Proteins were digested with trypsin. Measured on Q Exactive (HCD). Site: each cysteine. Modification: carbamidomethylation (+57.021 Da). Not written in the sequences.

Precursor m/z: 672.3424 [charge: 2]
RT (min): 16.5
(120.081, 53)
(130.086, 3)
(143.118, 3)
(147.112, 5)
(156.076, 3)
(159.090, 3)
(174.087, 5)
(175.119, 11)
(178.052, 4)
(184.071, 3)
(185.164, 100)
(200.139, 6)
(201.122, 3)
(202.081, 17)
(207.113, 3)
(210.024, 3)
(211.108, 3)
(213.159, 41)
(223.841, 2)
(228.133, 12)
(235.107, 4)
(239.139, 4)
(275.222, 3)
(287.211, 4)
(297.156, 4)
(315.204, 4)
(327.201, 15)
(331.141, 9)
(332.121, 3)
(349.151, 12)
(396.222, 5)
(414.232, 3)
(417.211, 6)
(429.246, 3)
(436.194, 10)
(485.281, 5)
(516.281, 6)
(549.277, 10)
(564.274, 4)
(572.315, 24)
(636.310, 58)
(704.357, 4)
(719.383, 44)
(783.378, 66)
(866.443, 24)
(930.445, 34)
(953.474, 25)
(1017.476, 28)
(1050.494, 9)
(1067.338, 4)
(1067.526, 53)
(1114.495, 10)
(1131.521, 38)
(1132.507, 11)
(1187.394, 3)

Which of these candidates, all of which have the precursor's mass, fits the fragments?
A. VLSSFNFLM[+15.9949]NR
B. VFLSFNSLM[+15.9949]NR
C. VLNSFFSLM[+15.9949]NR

C, which is VLNSFFSLM[+15.9949]NR. The b and y ions that match come to 5 for A, 4 for B and 11 for C.

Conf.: 99%
Fragment assignments: 120.081 [imm F]; 174.087 [int NS-CO]; 175.119 [y1]; 184.071 [int NS-H2O]; 185.164 [a2]; 200.139 [int LN-CO]; 201.122 [int SL]; 202.081 [int NS]; 207.113 [int SF-CO]; 213.159 [b2]; 228.133 [int LN]; 235.107 [int SF]; 327.201 [b3]; 331.141 [int NSF-H2O]; 349.151 [int NSF]; 396.222 [b4-H2O]; 414.232 [b4]; 436.194 [y3]; 485.281 [y4-CH4SO]; 549.277 [y4]; 572.315 [y5-CH4SO]; 636.310 [y5]; 719.383 [y6-CH4SO]; 783.378 [y6]; 866.443 [y7-CH4SO]; 930.445 [y7]; 953.474 [y8-CH4SO]; 1017.476 [y8]; 1067.526 [y9-CH4SO]; 1114.495 [y9-NH3]; 1131.521 [y9]